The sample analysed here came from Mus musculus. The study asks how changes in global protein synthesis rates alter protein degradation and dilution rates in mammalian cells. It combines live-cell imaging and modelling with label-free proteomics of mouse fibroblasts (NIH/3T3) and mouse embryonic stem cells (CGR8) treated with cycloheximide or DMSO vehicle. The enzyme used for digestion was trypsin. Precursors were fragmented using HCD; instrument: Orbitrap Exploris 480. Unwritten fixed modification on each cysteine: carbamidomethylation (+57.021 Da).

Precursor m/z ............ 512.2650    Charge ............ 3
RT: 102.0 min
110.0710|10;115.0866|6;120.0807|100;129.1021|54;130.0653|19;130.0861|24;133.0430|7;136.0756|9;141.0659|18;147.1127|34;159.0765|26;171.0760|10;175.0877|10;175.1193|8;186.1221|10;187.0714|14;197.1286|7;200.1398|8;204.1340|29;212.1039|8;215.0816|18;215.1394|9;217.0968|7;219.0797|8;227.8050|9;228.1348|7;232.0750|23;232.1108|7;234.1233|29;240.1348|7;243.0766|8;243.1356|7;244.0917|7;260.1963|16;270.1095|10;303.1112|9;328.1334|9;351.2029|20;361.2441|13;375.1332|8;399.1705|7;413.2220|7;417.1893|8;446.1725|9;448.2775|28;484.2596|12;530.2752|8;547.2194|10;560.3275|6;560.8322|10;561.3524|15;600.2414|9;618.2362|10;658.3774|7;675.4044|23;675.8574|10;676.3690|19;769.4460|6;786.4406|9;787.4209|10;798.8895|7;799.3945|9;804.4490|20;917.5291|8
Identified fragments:
| m/z | ion |
|---|---|
| 147.1127 | y1 |
| 260.1963 | y2 |
| 361.2441 | y3 |
| 448.2775 | y4 |
| 561.3524 | y5 |
| 675.4044 | y6 |
| 804.4490 | y7 |
| 917.5291 | y8 |
| 232.0750 | b2 |
| 446.1725 | b4 |
| 547.2194 | b5 |
| 129.1021 | y1-H2O |
| 130.0861 | y1-NH3 |
| 658.3774 | y6-NH3 |
| 786.4406 | y7-H2O |
| 787.4209 | y7-NH3 |
| 600.2414 | b6-H2O |
| 375.1332 | internal CVD |
| 133.0430 | immonium C(cam) |
Possible sequences:
#1 ACVDTALENLSTLK: 0.99
Modifications: only the fixed ones
Formula: C64H111N17O24S
Monoisotopic mass: 1533.7709 Da
Error: +1.5 ppm
Explained intensity: 36%
Cleavages seen: 11 of 13
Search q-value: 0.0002
Protein's organism: Mus musculus
Order not shown by the fragments: A1-C2, V3-D4